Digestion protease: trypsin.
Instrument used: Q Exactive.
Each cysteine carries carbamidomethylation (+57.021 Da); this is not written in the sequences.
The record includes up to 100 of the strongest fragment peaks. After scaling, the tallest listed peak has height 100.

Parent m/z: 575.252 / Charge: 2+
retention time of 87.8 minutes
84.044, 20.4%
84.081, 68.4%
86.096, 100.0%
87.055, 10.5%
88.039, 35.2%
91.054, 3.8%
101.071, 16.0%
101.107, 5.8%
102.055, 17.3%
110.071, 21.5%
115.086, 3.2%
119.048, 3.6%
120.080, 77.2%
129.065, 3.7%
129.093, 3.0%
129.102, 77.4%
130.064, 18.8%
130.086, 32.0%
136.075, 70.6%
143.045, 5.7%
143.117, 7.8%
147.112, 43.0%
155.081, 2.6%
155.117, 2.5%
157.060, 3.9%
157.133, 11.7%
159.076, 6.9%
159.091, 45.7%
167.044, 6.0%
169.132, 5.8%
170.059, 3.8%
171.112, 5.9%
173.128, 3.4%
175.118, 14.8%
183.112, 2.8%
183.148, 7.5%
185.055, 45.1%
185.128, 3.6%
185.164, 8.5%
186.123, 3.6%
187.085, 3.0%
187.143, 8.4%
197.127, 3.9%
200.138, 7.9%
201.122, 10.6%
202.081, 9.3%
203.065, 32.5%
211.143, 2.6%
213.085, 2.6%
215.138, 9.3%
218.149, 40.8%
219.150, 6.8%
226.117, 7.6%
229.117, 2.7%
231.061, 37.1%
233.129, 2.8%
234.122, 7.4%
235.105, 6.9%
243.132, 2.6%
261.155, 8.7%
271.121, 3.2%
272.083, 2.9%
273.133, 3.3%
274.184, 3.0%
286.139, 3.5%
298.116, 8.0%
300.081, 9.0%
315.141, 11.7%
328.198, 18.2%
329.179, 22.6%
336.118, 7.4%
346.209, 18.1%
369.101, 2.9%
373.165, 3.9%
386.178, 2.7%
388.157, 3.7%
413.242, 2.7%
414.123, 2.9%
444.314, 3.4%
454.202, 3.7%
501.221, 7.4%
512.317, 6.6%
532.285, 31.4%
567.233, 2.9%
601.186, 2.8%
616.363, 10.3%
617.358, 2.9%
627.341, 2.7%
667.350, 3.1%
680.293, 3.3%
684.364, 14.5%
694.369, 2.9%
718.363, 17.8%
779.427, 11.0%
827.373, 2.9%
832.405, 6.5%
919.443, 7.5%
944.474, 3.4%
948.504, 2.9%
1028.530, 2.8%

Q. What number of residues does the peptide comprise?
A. The peptide has 9 residues.

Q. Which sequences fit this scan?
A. DDSNWWQAK
Confidence: very high

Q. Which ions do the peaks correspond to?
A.
  147.112 y1 +K
  218.149 y2 +A
  346.209 y3 +Q
  532.285 y4 +W
  718.363 y5 +W
  832.405 y6 +N
  919.443 y7 +S
  231.061 b2 +DD
  129.102 y1-H2O
  130.086 y1-NH3
  200.138 y2-H2O
  201.122 y2-NH3
  328.198 y3-H2O
  329.179 y3-NH3
  300.081 b3-H2O
  414.123 b4-H2O
  601.186 b5-NH3
  88.039 a1
  203.065 a2
  386.178 internal WQA
  388.157 internal SNW
  501.221 internal WWQ
  84.044 Imm-Q-NH3
  84.081 Imm-K-NH3
  87.055 Imm-N
  101.071 Imm-Q
  101.107 Imm-K
  159.091 Imm-W
  219.150 y2 isotope

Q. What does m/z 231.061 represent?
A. m/z 231.061 corresponds to b2, i.e. the first 2 residues (DD), charge 1+.

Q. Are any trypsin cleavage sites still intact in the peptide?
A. Count: 0.

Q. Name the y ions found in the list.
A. y1, y2, y3, y4, y5, y6 and y7.

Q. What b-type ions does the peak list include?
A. b2.